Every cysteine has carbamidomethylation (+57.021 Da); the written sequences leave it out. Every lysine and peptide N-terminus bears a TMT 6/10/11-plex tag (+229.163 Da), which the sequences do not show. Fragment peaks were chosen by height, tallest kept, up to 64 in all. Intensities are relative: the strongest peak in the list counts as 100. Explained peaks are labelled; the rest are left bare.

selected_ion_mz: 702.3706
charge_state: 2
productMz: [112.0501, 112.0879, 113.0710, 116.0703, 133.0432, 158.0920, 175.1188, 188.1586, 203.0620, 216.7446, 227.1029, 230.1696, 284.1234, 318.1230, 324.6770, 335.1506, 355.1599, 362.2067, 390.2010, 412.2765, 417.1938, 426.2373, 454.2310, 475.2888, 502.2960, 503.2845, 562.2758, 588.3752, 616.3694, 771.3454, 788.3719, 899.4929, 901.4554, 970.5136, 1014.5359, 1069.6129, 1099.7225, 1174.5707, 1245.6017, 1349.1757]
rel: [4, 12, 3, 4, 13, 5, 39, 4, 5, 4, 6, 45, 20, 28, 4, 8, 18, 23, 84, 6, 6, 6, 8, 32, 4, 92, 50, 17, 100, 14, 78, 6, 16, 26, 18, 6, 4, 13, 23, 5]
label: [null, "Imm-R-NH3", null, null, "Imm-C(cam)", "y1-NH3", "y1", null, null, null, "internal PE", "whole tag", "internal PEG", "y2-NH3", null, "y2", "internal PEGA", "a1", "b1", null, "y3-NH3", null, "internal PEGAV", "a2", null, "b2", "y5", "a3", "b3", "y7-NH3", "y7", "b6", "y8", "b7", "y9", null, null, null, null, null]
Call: CLIPEGAVCR
Reliability: 0.99
Calculated mass: 1402.7264 Da
Mass error: +0.2 ppm
Matched intensity: 89%
Cleavages seen: 8 of 9
Protein match: Non-receptor tyrosine-protein kinase TNK1 (TNK1, Q13470)
Protein positions: 109-118
Protein's organism: Homo sapiens
Neutral mass: 1402.727 Da
Residues whose order the peaks leave open: P4-E5

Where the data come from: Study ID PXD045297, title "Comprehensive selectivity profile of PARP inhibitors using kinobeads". Sample: Homo sapiens. Recorded for this sample: material: lysate mix of HEK293, K-562, HepG2 cells and placenta; method: kinobeads pull-down, TMT labelled. Digestion: trypsin.